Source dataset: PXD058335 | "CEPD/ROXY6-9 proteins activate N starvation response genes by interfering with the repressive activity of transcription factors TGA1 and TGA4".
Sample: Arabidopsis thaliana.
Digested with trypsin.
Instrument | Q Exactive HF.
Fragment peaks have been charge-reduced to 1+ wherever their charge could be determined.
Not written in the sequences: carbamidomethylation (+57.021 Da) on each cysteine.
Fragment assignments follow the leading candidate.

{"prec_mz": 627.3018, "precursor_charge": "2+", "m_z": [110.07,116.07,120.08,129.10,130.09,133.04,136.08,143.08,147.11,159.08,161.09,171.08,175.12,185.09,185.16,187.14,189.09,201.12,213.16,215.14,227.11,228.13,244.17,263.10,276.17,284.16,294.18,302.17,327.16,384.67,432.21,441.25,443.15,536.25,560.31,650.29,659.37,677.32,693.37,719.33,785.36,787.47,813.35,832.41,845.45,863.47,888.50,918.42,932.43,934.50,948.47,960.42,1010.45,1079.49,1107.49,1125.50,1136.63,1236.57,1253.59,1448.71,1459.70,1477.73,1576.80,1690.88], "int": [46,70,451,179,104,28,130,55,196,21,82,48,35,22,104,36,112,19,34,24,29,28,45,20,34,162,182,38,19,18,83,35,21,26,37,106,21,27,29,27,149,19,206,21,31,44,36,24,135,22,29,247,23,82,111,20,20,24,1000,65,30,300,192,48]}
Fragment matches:
  147.11 y1+ +K
  294.18 y2+ +F
  441.25 y3+ +F
  1010.45 y7+
  536.25 b4+
  650.29 b5+ +N
  813.35 b6+ +Y
  960.42 b7+ +F
  1107.49 b8+ +F
  129.10 y1-H2O+
  130.09 y1-NH3+
  276.17 y2-H2O+
  227.11 b2-NH3+
  785.36 a6+
  932.43 a7+
  1079.49 a8+
  1253.59 parent+
  120.08 Imm-F
  136.08 Imm-Y
Best match: SRYENYFFK, probability 0.99
Monoisotopic mass: 1252.5877 Da | Precursor mass error: +1.1 ppm | Bond coverage: 6 of 8 | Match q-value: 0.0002 | Precursor neutral mass: 1252.589 Da